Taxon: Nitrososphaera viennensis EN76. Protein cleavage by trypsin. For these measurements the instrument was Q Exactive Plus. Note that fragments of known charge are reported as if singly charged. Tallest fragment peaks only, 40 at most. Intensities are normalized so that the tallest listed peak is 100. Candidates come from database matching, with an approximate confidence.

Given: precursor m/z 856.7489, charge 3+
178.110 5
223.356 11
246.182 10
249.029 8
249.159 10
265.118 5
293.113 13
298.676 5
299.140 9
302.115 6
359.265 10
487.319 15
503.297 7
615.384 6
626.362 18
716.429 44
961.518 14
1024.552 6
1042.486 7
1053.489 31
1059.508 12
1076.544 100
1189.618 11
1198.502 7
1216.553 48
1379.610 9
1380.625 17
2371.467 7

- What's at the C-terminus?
  K, that is, lysine.

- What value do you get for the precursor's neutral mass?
  Subtract 1.00728 from the m/z and multiply the result by 3: 2567.225 Da.

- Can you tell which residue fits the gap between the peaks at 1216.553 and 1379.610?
  Taking the difference yields 163.057, in agreement with tyrosine (Y), residue mass 163.063.

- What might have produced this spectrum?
  GFKGIEYEEYYIDNMTQQLVK (99%)

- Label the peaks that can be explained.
  - 246.182: y2
- 265.118: int(EY-CO)
- 293.113: int(EY)
- 359.265: y3
- 487.319: y4
- 503.297: b5
- 615.384: y5
- 716.429: y6
- 961.518: y8
- 1053.489: b9
- 1059.508: y9-NH3
- 1076.544: y9
- 1189.618: y10
- 1216.553: b10
- 1379.610: b11

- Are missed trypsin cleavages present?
  1: after K3.

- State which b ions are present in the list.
  b5, b9, b10 and b11.

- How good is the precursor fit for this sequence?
  The calculated m/z is 856.7491, so the error is -0.2 ppm.